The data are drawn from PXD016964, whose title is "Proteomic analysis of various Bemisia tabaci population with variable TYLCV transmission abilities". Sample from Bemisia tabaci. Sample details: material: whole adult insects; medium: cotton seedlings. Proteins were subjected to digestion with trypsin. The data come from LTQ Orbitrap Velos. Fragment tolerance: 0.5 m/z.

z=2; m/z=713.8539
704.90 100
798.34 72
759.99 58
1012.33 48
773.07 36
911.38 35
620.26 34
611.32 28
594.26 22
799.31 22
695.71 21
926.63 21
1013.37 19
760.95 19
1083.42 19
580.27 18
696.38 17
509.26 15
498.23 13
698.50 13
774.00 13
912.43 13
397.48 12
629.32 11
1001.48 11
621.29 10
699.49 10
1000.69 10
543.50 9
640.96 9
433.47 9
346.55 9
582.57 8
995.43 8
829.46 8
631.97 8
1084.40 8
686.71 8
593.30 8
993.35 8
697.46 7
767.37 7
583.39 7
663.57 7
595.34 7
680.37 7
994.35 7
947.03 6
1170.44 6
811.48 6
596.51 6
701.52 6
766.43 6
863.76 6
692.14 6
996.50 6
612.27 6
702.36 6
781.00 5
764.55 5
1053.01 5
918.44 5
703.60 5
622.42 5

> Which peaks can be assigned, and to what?
y5 = 509.26 | y6 +A = 580.27 | y8 +SM = 798.34 | y9 +L = 911.38 | y10 +T = 1012.33 | y11 +A = 1083.42 | b8 = 629.32 | b11 +SMA = 918.44 | y10-NH3 = 995.43 | b7-H2O = 498.23 | b8-H2O = 611.32 | b10-H2O = 829.46 | prec-H2O 2+ = 704.90 | y8 isotope = 799.31 | y9 isotope = 912.43 | y10-NH3 isotope = 996.50 | y10 isotope = 1013.37 | y11 isotope = 1084.40

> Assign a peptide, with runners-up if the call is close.
AGAGSATLSMAYAGAK
Chance of being right: 99%

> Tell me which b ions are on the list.
b8 and b11.

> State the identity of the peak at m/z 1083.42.
The peak at m/z 1083.42 is y11: the last 11 residues (ATLSMAYAGAK), charge 1+.

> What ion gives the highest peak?
m/z 704.90 is due to prec-H2O 2+, that is, the whole peptide after loss of water.

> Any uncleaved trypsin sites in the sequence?
Missed cleavages: none.